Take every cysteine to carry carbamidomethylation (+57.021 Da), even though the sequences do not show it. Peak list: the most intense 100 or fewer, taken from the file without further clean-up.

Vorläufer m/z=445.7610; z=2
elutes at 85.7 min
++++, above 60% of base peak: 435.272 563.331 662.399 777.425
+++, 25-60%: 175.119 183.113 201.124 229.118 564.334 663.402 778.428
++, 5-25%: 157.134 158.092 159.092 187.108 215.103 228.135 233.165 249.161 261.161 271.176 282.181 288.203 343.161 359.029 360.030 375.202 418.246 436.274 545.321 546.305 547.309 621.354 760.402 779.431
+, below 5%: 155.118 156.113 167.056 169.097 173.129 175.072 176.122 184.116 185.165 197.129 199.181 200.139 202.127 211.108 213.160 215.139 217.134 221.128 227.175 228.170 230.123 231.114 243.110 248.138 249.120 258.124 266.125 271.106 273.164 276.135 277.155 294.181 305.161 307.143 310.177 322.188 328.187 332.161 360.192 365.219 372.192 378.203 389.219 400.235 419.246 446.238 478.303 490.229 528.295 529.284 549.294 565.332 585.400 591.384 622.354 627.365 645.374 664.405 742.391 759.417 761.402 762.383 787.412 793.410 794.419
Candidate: LDVQFLR - confident, 99%
Modifications: none; Molecular formula: C41H67N11O11; Error: +5.9 ppm; Matched intensity: 81%; Bonds covered: 6 of 6
Fragment assignments: 158.092 (y1-NH3), 175.119 (y1), 176.122 (y1 isotope), 187.108 (DV-CO internal), 200.139 (VQ-CO internal), 201.124 (a2), 202.127 (a2 isotope), 211.108 (b2-H2O), 215.103 (DV internal), 228.135 (VQ internal), 229.118 (b2), 230.123 (b2 isotope), 233.165 (FL-CO internal), 248.138 (QF-CO internal), 261.161 (FL internal), 271.176 (y2-NH3), 276.135 (QF internal), 288.203 (y2), 310.177 (b3-H2O), 328.187 (b3), 343.161 (DVQ internal), 375.202 (VQF internal), 389.219 (y6^2+), 418.246 (y3-NH3), 419.246 (y3-NH3 isotope), 435.272 (y3), 436.274 (y3 isotope), 490.229 (DVQF internal), 545.321 (y4-H2O), 546.305 (y4-NH3), 547.309 (y4-NH3 isotope), 563.331 (y4), 564.334 (y4 isotope), 565.332 (y4 2nd isotope), 645.374 (y5-NH3), 662.399 (y5), 663.402 (y5 isotope), 664.405 (y5 2nd isotope), 759.417 (y6-H2O), 760.402 (y6-NH3), 761.402 (y6-NH3 isotope), 777.425 (y6), 778.428 (y6 isotope), 779.431 (y6 2nd isotope)

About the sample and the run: Proteins were cut into peptides with trypsin. Note that the instrument was Q Exactive.